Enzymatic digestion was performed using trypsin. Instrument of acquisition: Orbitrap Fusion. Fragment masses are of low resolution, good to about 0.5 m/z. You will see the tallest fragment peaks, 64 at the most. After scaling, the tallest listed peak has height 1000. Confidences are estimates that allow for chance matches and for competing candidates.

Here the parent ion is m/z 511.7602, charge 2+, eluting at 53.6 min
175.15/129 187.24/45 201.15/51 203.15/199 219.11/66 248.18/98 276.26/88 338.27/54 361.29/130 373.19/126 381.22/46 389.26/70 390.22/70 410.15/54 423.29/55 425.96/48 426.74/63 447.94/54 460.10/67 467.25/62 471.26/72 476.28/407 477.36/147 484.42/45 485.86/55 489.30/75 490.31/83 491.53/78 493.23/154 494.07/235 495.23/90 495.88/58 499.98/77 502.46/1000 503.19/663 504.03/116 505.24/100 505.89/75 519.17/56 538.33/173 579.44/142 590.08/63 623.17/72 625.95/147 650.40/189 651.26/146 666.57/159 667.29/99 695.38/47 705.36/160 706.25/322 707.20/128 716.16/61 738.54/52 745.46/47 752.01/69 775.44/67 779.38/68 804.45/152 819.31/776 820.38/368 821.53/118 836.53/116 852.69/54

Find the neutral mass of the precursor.
Using (m/z − 1.00728) × 2, the mass is 1021.506 Da.

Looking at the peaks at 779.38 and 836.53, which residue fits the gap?
Peak-to-peak difference 57.15; matches glycine (G), residue mass 57.02.

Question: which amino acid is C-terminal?
Lysine (K).

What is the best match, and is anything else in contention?
DAGEAAFITK (near certain)

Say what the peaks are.
502.46 precursor-H2O++
650.40 y6
579.44 y5
361.29 y3
373.19 b4
836.53 y8
248.18 y2
490.31 y4-H2O
390.22 y7++
779.38 y7
775.44 b8
187.24 b2

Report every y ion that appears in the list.
y2, y3, y5, y6, y7 and y8.